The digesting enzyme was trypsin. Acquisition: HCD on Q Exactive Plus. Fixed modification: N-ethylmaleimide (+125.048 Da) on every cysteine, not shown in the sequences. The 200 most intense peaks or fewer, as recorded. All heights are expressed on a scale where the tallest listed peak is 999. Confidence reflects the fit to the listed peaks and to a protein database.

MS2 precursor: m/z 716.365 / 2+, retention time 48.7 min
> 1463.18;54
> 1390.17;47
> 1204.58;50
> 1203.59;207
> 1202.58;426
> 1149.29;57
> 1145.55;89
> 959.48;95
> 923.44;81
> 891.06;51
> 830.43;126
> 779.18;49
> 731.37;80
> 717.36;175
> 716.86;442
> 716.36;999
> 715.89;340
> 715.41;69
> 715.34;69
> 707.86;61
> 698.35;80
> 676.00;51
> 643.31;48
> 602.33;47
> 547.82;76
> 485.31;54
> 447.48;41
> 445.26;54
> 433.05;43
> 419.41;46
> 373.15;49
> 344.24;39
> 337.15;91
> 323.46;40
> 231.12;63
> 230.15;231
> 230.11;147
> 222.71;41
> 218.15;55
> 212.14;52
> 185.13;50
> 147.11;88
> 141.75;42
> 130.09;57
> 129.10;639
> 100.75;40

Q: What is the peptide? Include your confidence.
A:
1. TKGWEVEQQQAK, probability 0.99

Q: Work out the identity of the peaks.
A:
precursor++	716.36
y1-H2O	129.10
precursor++ isotope	716.86
y10	1202.58
b2	230.15
y10 isotope	1203.59
precursor++ 2nd isotope	717.36
y7	830.43
y8	959.48
y9	1145.55
y1	147.11
y6	731.37
y1-NH3	130.09
y2	218.15
b2-H2O	212.14
y10 2nd isotope	1204.58
GWE internal	373.15
b11++	643.31
y5	602.33

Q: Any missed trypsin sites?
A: 1, located after K2.

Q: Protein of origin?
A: Kinesin heavy chain 73, isoform E (Khc-73, A0A0B4KFR5), residues 949 to 960 (shared; other genes: 1).

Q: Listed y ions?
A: y1, y2, y5, y6, y7, y8, y9 and y10.

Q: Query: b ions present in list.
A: b2 and b11.